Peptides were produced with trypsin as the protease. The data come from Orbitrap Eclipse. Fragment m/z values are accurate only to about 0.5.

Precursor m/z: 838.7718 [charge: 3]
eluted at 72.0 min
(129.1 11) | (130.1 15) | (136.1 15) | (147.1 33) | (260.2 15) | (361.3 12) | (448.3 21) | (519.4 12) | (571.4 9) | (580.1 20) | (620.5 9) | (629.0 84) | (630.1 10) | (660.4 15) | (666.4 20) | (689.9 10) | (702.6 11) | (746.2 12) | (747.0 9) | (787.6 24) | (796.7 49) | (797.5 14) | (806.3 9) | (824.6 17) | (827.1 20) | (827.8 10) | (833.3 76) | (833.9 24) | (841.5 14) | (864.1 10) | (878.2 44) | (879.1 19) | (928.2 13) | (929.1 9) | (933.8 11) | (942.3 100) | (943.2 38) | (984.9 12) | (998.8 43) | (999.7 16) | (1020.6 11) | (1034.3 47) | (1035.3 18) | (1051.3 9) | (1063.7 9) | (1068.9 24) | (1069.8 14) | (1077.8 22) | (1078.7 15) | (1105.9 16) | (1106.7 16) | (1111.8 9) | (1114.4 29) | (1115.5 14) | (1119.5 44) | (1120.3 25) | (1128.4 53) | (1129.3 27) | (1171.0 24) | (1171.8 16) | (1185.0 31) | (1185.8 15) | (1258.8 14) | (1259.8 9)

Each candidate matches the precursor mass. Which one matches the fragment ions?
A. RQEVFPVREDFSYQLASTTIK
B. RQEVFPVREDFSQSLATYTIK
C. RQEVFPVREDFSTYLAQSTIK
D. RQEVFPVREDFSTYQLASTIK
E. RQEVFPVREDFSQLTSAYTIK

D.

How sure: 0.99
Interpreted peaks: 147.1 is y1, 260.2 is y2, 361.3 is y3, 448.3 is y4, 519.4 is y5, 1111.8 is y10, 1258.8 is y11, 928.2 is y16++, 1051.3 is y18++, 660.4 is b5, 571.4 is b9++, 629.0 is b10++, 702.6 is b11++, 746.2 is b12++, 796.7 is b13++, 878.2 is b14++, 942.3 is b15++, 998.8 is b16++, 1034.3 is b17++, 689.9 is b17+++, 1077.8 is b18++, 1128.4 is b19++, 1185.0 is b20++, 130.1 is y1-NH3, 1106.7 is y19-H2O++, 787.6 is b13-H2O++, 129.1 is a1 or y1-H2O, 136.1 is imm Y, 1259.8 is y11 isotope